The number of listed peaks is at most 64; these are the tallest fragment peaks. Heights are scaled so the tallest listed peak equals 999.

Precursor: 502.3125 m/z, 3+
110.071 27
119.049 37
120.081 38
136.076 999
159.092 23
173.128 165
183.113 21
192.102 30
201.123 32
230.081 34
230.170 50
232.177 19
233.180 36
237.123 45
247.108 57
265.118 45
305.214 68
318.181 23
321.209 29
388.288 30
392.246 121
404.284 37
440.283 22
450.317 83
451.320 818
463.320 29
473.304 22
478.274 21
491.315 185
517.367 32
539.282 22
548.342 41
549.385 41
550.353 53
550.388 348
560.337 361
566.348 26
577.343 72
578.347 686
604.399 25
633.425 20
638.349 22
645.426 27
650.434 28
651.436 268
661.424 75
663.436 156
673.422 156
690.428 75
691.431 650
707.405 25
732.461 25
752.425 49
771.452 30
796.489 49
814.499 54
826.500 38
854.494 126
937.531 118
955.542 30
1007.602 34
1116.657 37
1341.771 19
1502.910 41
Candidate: [+304.2071]-SVSLYTVK[+304.2071] (high, 99%)
Elemental formula: C57[13C]14H119N11[15N]4O19 | Monoisotopic mass: 1503.9158 Da | Share of listed intensity explained: 82% | Protein: Neurolysin, mitochondrial (Nln, P42676) | Organism: Rattus norvegicus | Order not fixed by the main ion series: none
Annotation: 136.076 = imm(Y), 173.128 = internal SL-CO, 183.113 = internal SL-H2O, 201.123 = internal SL, 237.123 = internal YT-CO, 247.108 = internal YT-H2O, 265.118 = internal YT, 305.214 = whole tag, 392.246 = b1+, 451.320 = y1+, 463.320 = a2+, 473.304 = b2-H2O+, 491.315 = b2+, 548.342 = y7-H2O++, 550.353 = a3+, 550.388 = y2+, 560.337 = b3-H2O+, 578.347 = b3+, 633.425 = y3-H2O+, 651.436 = y3+, 663.436 = a4+, 673.422 = b4-H2O+, 691.431 = b4+, 796.489 = y4-H2O+, 814.499 = y4+, 826.500 = a5+, 854.494 = b5+, 937.531 = b6-H2O+, 955.542 = b6+

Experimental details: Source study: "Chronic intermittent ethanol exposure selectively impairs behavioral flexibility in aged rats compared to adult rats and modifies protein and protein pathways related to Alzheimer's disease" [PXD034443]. The sample comes from Rattus norvegicus. Conditions of this sample: material: hippocampus; time: aged (70 weeks old at start); tmt mix: ethanol gavage and water gavage rats; fraction: 15. Proteolytic enzyme: trypsin. MS/MS acquired on Q Exactive HF.